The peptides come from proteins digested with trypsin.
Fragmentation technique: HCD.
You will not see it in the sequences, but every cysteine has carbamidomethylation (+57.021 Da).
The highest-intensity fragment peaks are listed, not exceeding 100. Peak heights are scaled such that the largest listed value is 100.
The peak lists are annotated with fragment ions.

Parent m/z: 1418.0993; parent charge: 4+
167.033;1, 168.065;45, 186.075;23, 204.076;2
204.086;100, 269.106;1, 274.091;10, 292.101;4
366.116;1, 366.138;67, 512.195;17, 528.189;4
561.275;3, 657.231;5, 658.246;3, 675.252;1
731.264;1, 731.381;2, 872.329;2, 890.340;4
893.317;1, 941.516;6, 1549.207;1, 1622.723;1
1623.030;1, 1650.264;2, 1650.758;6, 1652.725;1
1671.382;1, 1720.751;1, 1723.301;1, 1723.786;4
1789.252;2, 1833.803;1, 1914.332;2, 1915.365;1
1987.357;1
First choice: none found
Neutral mass: 5668.368 Da